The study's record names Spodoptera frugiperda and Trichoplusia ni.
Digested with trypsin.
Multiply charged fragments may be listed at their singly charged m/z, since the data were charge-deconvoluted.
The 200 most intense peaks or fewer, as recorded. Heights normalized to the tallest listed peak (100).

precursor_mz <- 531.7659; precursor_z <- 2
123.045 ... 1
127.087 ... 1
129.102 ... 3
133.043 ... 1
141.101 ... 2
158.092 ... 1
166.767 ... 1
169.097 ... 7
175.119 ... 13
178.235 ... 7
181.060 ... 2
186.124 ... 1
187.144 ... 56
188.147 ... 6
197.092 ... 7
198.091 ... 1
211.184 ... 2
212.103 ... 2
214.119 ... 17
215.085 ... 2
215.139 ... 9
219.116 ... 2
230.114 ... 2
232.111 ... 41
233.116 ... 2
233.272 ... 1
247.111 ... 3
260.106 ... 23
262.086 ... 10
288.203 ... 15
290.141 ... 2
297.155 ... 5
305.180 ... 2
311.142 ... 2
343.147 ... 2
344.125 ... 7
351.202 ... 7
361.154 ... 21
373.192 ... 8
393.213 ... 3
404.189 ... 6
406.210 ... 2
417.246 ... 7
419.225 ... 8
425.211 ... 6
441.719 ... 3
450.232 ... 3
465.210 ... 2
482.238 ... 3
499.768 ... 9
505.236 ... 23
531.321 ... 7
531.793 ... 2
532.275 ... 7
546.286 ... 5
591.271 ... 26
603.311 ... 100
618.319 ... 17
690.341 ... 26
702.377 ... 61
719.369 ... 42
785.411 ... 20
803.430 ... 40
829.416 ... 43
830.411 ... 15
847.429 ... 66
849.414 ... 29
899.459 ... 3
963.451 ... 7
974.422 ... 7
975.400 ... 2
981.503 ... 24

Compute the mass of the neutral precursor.
Take the m/z, subtract 1.00728, multiply what remains by 2, and you get 1061.517 Da.

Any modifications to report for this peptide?
Modified: yes (oxidation on M3).

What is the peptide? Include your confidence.
1) VNM[Oxidation]VGEEIR (prob. 0.99)

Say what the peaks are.
158.09 y1-NH3, 175.12 y1, 186.12 a2, 197.09 b2-NH3, 214.12 b2, 288.20 y2, 297.16 b3-CH4SO, 343.15 b3-H2O, 344.13 b3-NH3, 361.15 b3, 393.21 y7-CH4SO++, 417.25 y3, 425.21 y7++, 499.77 parent-CH4SO++, 546.29 y4, 603.31 y5, 702.38 y6, 785.41 y7-CH4SO, 849.41 y7, 899.46 y8-CH4SO, 963.45 y8

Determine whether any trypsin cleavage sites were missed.
It has none.

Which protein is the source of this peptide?
Signal transducer and activator of transcription (LOC113509063, A0A7E5X4J0, Trichoplusia ni), residues 146 to 154.